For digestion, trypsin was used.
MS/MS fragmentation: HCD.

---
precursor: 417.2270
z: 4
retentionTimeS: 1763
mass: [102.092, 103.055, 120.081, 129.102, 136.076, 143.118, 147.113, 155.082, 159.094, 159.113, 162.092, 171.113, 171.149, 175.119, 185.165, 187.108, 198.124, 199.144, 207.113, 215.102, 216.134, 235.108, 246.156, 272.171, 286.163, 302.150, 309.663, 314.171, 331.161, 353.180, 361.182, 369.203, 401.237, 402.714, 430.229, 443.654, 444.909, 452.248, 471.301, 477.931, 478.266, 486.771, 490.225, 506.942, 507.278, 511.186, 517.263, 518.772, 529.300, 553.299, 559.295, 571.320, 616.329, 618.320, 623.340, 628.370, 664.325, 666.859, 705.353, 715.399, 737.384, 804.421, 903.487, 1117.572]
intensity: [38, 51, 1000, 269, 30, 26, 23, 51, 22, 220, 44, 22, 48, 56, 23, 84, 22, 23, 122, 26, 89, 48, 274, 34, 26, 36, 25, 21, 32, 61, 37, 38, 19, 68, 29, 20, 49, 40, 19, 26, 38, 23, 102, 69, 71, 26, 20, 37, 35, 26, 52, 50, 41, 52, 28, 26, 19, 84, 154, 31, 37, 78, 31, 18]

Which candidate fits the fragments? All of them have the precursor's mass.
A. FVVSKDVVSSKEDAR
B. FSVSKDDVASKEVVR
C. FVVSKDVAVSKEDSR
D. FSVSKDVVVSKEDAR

Answer: D
Number of matched b and y ions: 9 for A, 10 for B, 3 for C and 20 for D.

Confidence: confident
Peak annotations: 120.081 (imm F) | 159.113 (int SV-CO) | 171.149 (int VV-CO) | 175.119 (y1) | 187.108 (int SV) | 198.124 (int SK-H2O) | 199.144 (int VV) | 207.113 (a2) | 215.102 (int DV) | 216.134 (int SK) | 235.108 (b2) | 246.156 (y2) | 309.663 (y5++) | 314.171 (int DVV) | 331.161 (int SKD) | 353.180 (y6++) | 361.182 (y3) | 402.714 (y7++) | 430.229 (int VSKD) | 444.909 (y12+++) | 452.248 (y8++) | 477.931 (y13+++) | 478.266 (y13+++ iso1) | 490.225 (y4) | 506.942 (y14+++) | 507.278 (y14+++ iso1) | 559.295 (y10++) | 618.320 (y5) | 623.340 (y11++) | 664.325 (b6) | 666.859 (y12++) | 705.353 (y6) | 737.384 (b14-H2O++) | 804.421 (y7) | 903.487 (y8)